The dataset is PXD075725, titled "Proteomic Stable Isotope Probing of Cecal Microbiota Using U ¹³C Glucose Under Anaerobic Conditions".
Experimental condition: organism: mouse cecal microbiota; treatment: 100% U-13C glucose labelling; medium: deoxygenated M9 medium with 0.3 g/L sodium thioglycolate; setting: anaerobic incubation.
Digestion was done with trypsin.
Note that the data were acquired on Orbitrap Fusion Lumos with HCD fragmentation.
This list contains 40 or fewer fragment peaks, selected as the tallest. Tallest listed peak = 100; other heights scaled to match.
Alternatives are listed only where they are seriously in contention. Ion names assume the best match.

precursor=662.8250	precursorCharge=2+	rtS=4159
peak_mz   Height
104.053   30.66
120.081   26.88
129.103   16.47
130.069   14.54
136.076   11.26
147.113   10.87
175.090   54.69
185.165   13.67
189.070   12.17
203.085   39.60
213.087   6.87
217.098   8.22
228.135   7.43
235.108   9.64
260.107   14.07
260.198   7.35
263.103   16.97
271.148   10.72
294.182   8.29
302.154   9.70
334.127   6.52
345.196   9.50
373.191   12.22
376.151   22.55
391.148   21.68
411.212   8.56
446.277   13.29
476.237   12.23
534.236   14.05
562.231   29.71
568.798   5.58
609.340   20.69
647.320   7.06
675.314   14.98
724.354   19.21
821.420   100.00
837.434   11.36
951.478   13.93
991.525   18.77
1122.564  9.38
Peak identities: y1 = 147.11; y2 = 260.20; y3 = 446.28; y4 = 609.34; y6 = 821.42; y6++ = 411.21; y8 = 991.53; y9 = 1122.56; b2 = 203.09; b3 = 334.13; b4 = 391.15; y1-H2O = 129.10; a2 = 175.09; internal MG = 189.07; internal PD = 213.09; internal AMG = 260.11; internal MGI = 302.15; internal AMGI = 373.19; internal PDY = 376.15; internal PDYW = 562.23; internal PDYWI = 675.31; M immonium = 104.05; Y immonium = 136.08
Possible peptides:
#1 MAMGIPDYWIK	99%
Elemental formula: C62H93N13O15S2 | Calculated mass: 1323.6356 Da | Precursor mass error: -0.1 ppm | Share of listed intensity explained: 70% | Order taken from the database: M1-A2, P6-D7